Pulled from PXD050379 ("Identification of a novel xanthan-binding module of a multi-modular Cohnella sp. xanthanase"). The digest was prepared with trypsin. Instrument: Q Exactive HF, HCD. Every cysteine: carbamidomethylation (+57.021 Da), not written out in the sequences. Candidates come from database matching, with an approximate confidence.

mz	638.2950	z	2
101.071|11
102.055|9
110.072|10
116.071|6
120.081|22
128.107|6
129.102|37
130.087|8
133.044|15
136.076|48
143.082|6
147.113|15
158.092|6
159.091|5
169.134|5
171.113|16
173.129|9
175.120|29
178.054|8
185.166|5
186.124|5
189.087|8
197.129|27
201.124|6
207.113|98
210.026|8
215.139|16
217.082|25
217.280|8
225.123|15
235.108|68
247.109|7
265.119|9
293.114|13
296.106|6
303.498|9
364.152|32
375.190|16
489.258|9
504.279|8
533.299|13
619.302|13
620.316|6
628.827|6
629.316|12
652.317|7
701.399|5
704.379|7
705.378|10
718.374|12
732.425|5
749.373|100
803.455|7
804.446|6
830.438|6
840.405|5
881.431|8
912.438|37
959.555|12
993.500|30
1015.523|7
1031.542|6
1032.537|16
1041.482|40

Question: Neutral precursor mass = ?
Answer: The expression (m/z − 1.00728) × 2 evaluates to 1274.575 Da.

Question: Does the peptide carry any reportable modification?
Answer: No, none.

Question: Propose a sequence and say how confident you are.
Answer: AYEYPYWQR, probability 99%

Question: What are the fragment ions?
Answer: imm Q = 101.071; imm E = 102.055; imm Y = 136.076; y1-NH3+ = 158.092; imm W = 159.091; y1+ = 175.120; a2+ = 207.113; b2+ = 235.108; int(YE-CO) = 265.119; int(YE) = 293.114; b3+ = 364.152; y5++ = 375.190; y3+ = 489.258; y4+ = 652.317; y5+ = 749.373; y6+ = 912.438; y7+ = 1041.482

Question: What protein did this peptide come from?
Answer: Aldo/keto reductase (KB449_27445, A0ABT6TPG9, Cohnella hashimotonis), residues 212 to 220.

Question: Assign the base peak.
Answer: m/z 749.373 is labelled y5+, which refers to the last 5 residues (PYWQR), charge 1+.

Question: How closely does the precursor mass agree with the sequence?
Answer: The calculated m/z comes out at 638.2933, for an error of +2.7 ppm.

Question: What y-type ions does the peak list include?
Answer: y1, y3, y4, y5, y6 and y7.